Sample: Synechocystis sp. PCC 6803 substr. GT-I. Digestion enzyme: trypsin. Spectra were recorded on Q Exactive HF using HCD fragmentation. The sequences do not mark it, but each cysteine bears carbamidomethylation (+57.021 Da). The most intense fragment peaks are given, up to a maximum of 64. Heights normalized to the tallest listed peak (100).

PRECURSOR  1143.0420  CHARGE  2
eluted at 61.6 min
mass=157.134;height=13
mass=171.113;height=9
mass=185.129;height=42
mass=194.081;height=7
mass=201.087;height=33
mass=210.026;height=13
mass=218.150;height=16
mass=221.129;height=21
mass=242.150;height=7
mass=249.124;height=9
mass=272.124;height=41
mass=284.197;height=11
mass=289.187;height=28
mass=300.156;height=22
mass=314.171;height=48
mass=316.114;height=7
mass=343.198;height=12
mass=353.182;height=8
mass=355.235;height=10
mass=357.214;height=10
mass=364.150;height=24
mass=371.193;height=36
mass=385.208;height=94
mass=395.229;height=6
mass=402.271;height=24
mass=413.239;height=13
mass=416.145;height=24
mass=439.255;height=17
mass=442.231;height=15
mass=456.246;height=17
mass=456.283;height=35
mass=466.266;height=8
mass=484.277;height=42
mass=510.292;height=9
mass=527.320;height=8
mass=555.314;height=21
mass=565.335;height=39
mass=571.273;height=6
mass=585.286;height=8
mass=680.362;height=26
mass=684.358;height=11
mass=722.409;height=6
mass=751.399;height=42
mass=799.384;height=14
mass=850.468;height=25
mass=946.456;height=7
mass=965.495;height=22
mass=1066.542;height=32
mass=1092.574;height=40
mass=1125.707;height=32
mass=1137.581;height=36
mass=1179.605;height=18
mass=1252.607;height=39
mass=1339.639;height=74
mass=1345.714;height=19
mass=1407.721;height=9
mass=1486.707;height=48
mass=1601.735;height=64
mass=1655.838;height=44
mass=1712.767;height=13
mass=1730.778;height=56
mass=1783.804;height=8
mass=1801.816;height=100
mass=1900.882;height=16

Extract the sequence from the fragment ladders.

Neutral precursor mass: 2284.069 Da, from m/z 1143.0420 at charge 2+.

In the y series, reading runs from the C-terminus and begins at water plus a proton (19.018):
y2 218.150: +199.132 = a gap consistent with A + K
y3 289.187: +71.037 = A
y4 402.271: +113.084 = L/I
y5 565.335: +163.064 = Y
y6 680.362: +115.027 = D
y7 751.399: +71.037 = A
y8 850.468: +99.069 = V
y9 965.495: +115.027 = D
y10 1066.542: +101.047 = T
y11 1137.581: +71.039 = A
y12 1252.607: +115.026 = maybe D
y13 1339.639: +87.032 = S
y14 1486.707: +147.068 = F
y15 1601.735: +115.028 = D
y16 1730.778: +129.043 = E
y17 1801.816: +71.038 = A
y18 1900.882: +99.066 = V
MH+ exceeds the last y ion by 384.19, corresponding to residues left unassigned

From a start of one proton (1.007), the b ions read from the N-terminal end:
b2 185.129: +184.122 = a gap consistent with A + L/I
b3 314.171: +129.042 = E
b4 385.208: +71.037 = A
b5 484.277: +99.069 = V
b6 555.314: +71.037 = A
b7 684.358: +129.044 = E
b8 799.384: +115.026 = D
b9 946.456: +147.072 = F

These singly charged ions give only part of the sequence: (184.122 Da)EAVAEDFS(115.026 Da)ATDVADYLA(199.132 Da). L is written for L/I.

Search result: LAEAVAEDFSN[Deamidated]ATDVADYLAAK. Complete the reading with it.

LA weighs 184.121, for the gap of 184.122.
N[Deamidated] weighs 115.027, for the gap of 115.026.
AK weighs 199.132, for the gap of 199.132.
Peptide mass: 2284.075 Da (calculated).

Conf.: almost certain
Peak assignments: [(218.150, "y2 +AK"), (289.187, "y3 +A"), (402.271, "y4 +L"), (565.335, "y5 +Y"), (680.362, "y6 +D"), (751.399, "y7 +A"), (850.468, "y8 +V"), (965.495, "y9 +D"), (1066.542, "y10 +T"), (1137.581, "y11 +A"), (1252.607, "y12 +N[Deamidated]"), (1339.639, "y13 +S"), (1486.707, "y14 +F"), (1601.735, "y15 +D"), (1730.778, "y16 +E"), (1801.816, "y17 +A"), (1900.882, "y18 +V"), (185.129, "b2 +LA"), (314.171, "b3 +E"), (385.208, "b4 +A"), (484.277, "b5 +V"), (555.314, "b6 +A"), (684.358, "b7 +E"), (799.384, "b8 +D"), (946.456, "b9 +F"), (1712.767, "y16-H2O"), (1783.804, "y17-H2O"), (466.266, "b5-H2O"), (157.134, "a2"), (357.214, "a4"), (456.283, "a5"), (527.320, "a6"), (171.113, "internal-AV"), (201.087, "internal-AE"), (242.150, "internal-AVA"), (272.124, "internal-AEA"), (300.156, "internal-EAV"), (316.114, "internal-AED"), (371.193, "internal-AEAV")]